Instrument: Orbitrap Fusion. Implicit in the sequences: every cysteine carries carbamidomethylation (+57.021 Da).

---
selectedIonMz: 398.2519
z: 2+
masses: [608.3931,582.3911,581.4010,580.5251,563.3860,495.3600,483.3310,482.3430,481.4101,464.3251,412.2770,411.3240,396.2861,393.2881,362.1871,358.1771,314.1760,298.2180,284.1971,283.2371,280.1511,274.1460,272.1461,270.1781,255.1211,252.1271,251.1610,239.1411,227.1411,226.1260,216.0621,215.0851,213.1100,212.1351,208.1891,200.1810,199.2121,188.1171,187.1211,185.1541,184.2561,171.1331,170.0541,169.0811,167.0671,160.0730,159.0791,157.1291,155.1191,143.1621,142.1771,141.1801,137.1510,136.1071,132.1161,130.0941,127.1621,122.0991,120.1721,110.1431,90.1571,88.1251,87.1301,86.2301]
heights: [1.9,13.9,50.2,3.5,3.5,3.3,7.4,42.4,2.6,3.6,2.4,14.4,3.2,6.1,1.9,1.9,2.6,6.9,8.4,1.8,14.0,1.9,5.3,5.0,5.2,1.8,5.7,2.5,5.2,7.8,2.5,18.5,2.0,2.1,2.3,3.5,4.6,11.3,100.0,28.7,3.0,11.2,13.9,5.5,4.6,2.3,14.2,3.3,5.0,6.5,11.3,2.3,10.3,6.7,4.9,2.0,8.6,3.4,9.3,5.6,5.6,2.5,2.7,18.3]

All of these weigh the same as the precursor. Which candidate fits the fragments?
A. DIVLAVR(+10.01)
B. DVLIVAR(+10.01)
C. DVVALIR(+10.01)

C, sequence DVVALIR(+10.01). The b and y ion matches total 1 for A, 1 for B and 4 for C.

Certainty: near certain, 98%
Fragment matches: 581.4010 = y5 | 482.3430 = y4 | 298.2180 = y2 | 393.2881 = y3-H2O | 464.3251 = y4-H2O | 314.1760 = b3